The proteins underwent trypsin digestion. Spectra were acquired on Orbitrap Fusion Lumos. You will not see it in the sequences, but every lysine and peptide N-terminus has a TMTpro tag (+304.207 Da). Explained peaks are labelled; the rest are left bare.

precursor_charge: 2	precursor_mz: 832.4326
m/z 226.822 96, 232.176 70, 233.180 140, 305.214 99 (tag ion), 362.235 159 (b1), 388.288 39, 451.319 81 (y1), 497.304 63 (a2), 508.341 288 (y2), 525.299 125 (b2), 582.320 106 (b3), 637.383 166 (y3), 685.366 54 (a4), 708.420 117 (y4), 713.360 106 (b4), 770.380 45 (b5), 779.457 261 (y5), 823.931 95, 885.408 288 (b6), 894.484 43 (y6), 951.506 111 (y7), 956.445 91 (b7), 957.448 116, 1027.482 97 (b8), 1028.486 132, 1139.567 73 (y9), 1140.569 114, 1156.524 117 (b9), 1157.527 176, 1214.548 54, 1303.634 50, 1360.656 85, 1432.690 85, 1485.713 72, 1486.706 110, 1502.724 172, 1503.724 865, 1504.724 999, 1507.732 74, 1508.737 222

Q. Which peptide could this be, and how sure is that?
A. GYGMGDAAEGK (almost certain)

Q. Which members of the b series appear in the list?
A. b1, b2, b3, b4, b5, b6, b7, b8 and b9.

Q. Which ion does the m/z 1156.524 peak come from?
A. Identity of m/z 1156.524: b9 - the first 9 residues (GYGMGDAAE), charge 1+.

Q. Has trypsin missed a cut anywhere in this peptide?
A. It has none.